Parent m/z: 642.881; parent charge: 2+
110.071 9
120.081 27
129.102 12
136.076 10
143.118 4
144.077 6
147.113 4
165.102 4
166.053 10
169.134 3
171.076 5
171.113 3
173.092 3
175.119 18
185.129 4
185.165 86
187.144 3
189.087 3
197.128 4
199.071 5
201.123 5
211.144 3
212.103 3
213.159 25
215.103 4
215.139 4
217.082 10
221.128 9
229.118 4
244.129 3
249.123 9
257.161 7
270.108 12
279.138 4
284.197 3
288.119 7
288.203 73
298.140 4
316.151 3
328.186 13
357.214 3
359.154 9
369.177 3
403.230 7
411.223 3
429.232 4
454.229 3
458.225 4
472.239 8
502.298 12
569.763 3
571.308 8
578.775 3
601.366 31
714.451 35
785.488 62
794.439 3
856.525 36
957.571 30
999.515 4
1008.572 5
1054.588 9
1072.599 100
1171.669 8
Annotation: {"175.12": "y1 +R", "288.20": "y2 +L", "403.23": "y3 +D", "502.30": "y4 +V", "601.37": "y5 +V", "714.45": "y6 +L", "785.49": "y7 +A", "856.53": "y8 +A", "957.57": "y9 +T", "1072.60": "y10 +D", "1171.67": "y11 +V", "213.16": "b2 +LV", "328.19": "b3 +D", "429.23": "b4 +T", "571.31": "b6 +AA", "1054.59": "y10-H2O", "411.22": "b4-H2O", "185.17": "a2", "173.09": "int. TA", "185.13": "int. AL", "189.09": "int. DT-CO", "199.07": "int. DT-H2O", "201.12": "int. DL-CO", "215.10": "int. VD", "217.08": "int. DT", "229.12": "int. DL", "244.13": "int. TAA", "270.11": "int. DTA-H2O", "284.20": "int. ALV", "288.12": "int. DTA", "298.14": "int. VDT-H2O", "316.15": "int. VDT", "357.21": "int. TAAL", "359.15": "int. DTAA"}
Proposed peptide: LVDTAALVVDLR
Posterior probability: 99%
Modifications: none
Chemical formula: C57H101N15O18
Theoretical neutral mass: 1283.7449 Da
Explained intensity: 78%
Bonds covered: 11 of 11
Protein's organism: Bos taurus

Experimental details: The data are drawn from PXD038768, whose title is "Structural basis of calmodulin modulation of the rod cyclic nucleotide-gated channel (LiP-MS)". Biological source: Bos taurus. The sample: material: rod outer segment membranes. Peptides were produced with trypsin as the protease. Mass spectrometer: Orbitrap Exploris 480. Fragmentation method: HCD.